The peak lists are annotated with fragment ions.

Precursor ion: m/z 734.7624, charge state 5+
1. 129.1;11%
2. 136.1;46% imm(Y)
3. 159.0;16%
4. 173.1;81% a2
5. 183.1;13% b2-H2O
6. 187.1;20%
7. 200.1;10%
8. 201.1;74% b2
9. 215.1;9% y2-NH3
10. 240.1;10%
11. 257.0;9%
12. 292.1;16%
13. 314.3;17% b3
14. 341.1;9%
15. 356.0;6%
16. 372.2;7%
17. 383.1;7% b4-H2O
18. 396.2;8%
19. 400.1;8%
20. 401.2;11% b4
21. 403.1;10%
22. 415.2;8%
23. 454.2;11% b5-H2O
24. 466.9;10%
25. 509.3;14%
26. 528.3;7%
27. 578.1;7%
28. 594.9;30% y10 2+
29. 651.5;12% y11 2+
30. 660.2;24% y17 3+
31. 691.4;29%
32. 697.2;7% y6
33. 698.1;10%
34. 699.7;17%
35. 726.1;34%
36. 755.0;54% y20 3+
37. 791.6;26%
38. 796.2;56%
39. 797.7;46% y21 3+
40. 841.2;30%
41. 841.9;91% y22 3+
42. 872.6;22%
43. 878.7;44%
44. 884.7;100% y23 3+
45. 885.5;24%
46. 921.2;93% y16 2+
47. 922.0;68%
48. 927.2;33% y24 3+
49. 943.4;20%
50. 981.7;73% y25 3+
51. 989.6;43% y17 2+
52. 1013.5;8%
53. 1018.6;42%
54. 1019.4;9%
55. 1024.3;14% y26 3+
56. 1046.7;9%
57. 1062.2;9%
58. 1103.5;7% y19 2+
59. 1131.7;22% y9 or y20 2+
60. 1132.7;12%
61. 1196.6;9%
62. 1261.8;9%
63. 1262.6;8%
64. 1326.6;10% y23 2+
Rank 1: SLLSAQQYQEMEGNLHQLSNPLGYRDLQSHGR
Confidence: 99%
PTMs: none
Bond coverage: 16 of 31
Protein's organism: Mus musculus
Neutral mass: 3668.776 Da
Order not shown by the fragments: S1-L2, A5-Q6, N14-L15, Q17-P21, G23-D26, L27-R32

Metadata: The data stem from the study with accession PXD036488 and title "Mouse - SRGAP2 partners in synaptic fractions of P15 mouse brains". Sample species: Mus musculus. Digestion enzyme: trypsin. Acquisition: HCD on Orbitrap Fusion. MS2 resolution: low (0.5 m/z tolerance).